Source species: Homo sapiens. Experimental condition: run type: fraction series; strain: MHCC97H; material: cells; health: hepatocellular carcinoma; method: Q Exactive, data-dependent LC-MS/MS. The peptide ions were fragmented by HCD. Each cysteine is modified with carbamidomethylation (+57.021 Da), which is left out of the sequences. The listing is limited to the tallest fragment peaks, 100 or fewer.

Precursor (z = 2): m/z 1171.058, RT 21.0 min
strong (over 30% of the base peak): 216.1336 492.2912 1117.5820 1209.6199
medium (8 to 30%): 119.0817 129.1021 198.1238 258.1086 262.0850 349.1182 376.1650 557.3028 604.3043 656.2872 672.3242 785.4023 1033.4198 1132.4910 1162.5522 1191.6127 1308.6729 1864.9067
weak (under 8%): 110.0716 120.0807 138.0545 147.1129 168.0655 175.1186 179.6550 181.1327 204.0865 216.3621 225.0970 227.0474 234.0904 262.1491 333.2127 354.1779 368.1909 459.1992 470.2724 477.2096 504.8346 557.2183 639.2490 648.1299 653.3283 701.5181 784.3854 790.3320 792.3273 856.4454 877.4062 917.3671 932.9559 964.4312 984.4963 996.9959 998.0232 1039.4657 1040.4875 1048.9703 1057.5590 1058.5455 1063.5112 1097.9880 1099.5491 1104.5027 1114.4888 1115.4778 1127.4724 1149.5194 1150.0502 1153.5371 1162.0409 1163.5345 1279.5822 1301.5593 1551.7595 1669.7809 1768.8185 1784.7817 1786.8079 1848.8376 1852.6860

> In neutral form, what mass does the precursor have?
Taking the proton mass 1.00728 off the m/z and then multiplying by 2 gives 2340.101 Da.

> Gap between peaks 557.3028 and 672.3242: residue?
Gap of 115.0214 observed, consistent with residue mass 115.0269 for aspartate (D).

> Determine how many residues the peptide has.
Residues: 21.

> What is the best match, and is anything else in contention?
TCSKPSENEVPQQAIDSHSVK [0.99]

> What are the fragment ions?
[(147.1129, "y1"), (333.2127, "y3"), (470.2724, "y4"), (557.3028, "y5"), (672.3242, "y6"), (785.4023, "y7"), (856.4454, "y8"), (984.4963, "y9"), (1209.6199, "y11"), (1308.6729, "y12"), (1551.7595, "y14"), (1864.9067, "y17"), (932.9559, "y17^2"), (996.9959, "y18^2"), (262.0850, "b2"), (349.1182, "b3"), (477.2096, "b4"), (790.3320, "b7"), (1033.4198, "b9"), (1132.4910, "b10"), (1669.7809, "b15"), (1784.7817, "b16"), (1097.9880, "b20^2"), (129.1021, "y1-H2O"), (1191.6127, "y11-H2O"), (459.1992, "b4-H2O"), (1114.4888, "b10-H2O"), (1115.4778, "b10-NH3"), (1039.4657, "b19-H2O^2"), (234.0904, "a2"), (1162.0409, "precursor-H2O^2"), (1162.5522, "precursor-NH3^2"), (198.1238, "internal SK-H2O"), (216.1336, "internal SK"), (225.0970, "internal SH"), (354.1779, "internal PQQ"), (376.1650, "internal CSK"), (557.2183, "internal PSENE"), (656.2872, "internal PSENEV"), (110.0716, "immonium H")]

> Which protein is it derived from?
Transforming acidic coiled-coil-containing protein 1 (TACC1, O75410), residues 113 to 133.

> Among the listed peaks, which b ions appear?
b2, b3, b4, b7, b9, b10, b15, b16 and b20.

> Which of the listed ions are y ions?
y1, y3, y4, y5, y6, y7, y8, y9, y11, y12, y14, y17 and y18.

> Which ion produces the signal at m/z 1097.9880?
The ion b20^2 accounts for m/z 1097.9880: the first 20 residues (TCSKPSENEVPQQAIDSHSV), charge 2+.